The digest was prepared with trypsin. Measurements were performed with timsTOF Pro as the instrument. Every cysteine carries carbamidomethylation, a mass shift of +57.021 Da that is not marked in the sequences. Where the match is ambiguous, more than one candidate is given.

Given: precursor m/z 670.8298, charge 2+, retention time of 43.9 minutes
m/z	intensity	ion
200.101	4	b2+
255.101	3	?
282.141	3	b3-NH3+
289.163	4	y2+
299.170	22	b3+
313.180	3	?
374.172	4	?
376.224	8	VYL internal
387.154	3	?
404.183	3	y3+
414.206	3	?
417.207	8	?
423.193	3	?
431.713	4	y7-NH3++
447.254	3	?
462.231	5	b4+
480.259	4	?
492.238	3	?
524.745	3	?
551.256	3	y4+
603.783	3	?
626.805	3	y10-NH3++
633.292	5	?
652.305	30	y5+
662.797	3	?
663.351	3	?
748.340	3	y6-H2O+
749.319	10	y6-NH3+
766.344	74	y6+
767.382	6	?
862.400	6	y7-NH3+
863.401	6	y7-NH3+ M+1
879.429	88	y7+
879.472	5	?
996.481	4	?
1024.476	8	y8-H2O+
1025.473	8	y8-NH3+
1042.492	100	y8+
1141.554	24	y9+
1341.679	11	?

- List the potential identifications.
  AQVYLNTFDNR
Confidence in the match: high
Other contenders: none close

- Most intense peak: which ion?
  m/z 1042.492: y8+, the last 8 residues (YLNTFDNR), charge 1+.

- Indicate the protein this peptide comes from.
  VWFA domain-containing protein (A0A8C9XHF1, Sander lucioperca), residues 466 to 476.